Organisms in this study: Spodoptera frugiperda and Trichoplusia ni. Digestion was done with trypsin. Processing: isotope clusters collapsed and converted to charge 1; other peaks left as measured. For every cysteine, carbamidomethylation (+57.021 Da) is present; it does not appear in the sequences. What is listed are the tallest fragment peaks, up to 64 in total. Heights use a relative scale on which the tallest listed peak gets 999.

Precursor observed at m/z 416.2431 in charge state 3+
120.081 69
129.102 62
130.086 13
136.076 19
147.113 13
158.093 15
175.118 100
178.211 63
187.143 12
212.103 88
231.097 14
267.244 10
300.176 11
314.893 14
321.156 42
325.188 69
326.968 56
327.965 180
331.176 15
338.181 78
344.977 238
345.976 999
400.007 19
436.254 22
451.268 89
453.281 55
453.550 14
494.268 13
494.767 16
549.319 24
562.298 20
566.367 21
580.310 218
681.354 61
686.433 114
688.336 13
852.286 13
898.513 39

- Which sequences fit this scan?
  #1 KLPNLTEIYR: secure

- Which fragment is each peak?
  imm Y (136.08) | y1-17 (158.09) | y1 (175.12) | y2-17 (321.16) | LPN internal (325.19) | y2 (338.18) | b4-17 (436.25) | y3 (451.27) | b4 (453.28) | y8-18^2+ (494.27) | y8-17^2+ (494.77) | y4-18 (562.30) | b5 (566.37) | y4 (580.31) | y5 (681.35)